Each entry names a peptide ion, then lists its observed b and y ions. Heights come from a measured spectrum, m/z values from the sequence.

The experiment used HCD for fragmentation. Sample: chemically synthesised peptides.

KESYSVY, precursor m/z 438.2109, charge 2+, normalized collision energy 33
182.081; I=100 (y1)
258.145; I=10 (b2)
281.150; I=3 (y2)
345.177; I=11 (b3)
508.240; I=7 (b4)
595.272; I=16 (b5)
694.341; I=10 (b6)

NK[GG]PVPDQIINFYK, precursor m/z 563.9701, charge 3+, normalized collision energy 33
147.113; I=16 (y1)
310.176; I=24 (y2)
357.188; I=64 (b2)
454.241; I=18 (b3)
457.245; I=19 (y3)
553.309; I=69 (b4)
569.301; I=21 (y9^2)
571.287; I=49 (y4)
650.362; I=5 (b5)
667.361; I=5 (y11^2)
684.372; I=100 (y5)
765.389; I=13 (b6)
797.456; I=43 (y6)
893.448; I=40 (b7)
925.514; I=16 (y7)
1006.532; I=8 (b8)
1040.541; I=12 (y8)
1137.594; I=17 (y9)

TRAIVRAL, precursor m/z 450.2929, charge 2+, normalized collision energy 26
132.102; I=27 (y1)
203.139; I=16 (y2)
258.156; I=21 (b2)
329.193; I=5 (b3)
349.227; I=61 (b6^2)
359.240; I=5 (y3)
384.746; I=16 (b7^2)
399.769; I=12 (y7^2)
442.277; I=40 (b4)
458.309; I=18 (y4)
541.346; I=24 (b5)
571.393; I=16 (y5)
642.430; I=100 (y6)

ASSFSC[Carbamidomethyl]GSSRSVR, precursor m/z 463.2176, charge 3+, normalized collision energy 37
159.076; I=20 (b2)
175.119; I=42 (y1)
274.187; I=3 (y2)
302.680; I=3 (y5^2)
346.196; I=5 (y6^2)
361.219; I=9 (y3)
374.707; I=19 (y7^2)
454.722; I=30 (y8^2)
498.238; I=100 (y9^2)
571.772; I=52 (y10^2)
615.288; I=75 (y11^2)
658.804; I=25 (y12^2)
748.406; I=3 (y7)
908.437; I=2 (y8)
995.469; I=4 (y9)

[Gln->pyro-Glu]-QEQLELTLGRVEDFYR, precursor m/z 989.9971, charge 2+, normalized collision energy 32
175.119; I=31 (y1)
241.082; I=4 (b2)
338.182; I=5 (y2)
369.140; I=53 (b3)
482.225; I=22 (b4)
485.251; I=100 (y3)
521.259; I=2 (y8^2)
577.801; I=4 (y9^2)
600.278; I=15 (y4)
611.267; I=18 (b5)
628.325; I=3 (y10^2)
684.867; I=20 (y11^2)
724.351; I=3 (b6)
729.320; I=4 (y5)
749.388; I=2 (y12^2)
805.930; I=2 (y13^2)
825.399; I=3 (b7)
828.389; I=6 (y6)
869.960; I=9 (y14^2)
1041.511; I=1 (y8)
1151.605; I=3 (b10)
1250.674; I=1 (b11)
1255.643; I=2 (y10)
1379.717; I=6 (b12)
1494.743; I=35 (b13)
1641.812; I=2 (b14)
1804.875; I=2 (b15)

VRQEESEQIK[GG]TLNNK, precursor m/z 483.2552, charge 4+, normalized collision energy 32
147.113; I=13 (y1)
192.621; I=3 (b3^2)
244.645; I=2 (y4^2)
256.177; I=26 (b2)
257.143; I=12 (b4^2)
261.156; I=30 (y2)
295.169; I=1 (y5^2)
321.664; I=10 (b5^2)
365.180; I=6 (b6^2)
375.199; I=57 (y3)
384.235; I=31 (b3)
416.238; I=22 (y6^2)
429.701; I=5 (b7^2)
472.780; I=14 (y7^2)
488.283; I=43 (y4)
493.731; I=4 (b8^2)
513.278; I=79 (b4)
536.809; I=3 (y8^2)
589.330; I=100 (y5)
642.321; I=46 (b5)
644.846; I=4 (y10^2)
729.353; I=23 (b6)
778.407; I=1 (b12^2)
831.468; I=34 (y6)
858.395; I=17 (b7)
944.552; I=11 (y7)
986.454; I=17 (b8)
1072.611; I=4 (y8)
1099.538; I=4 (b9)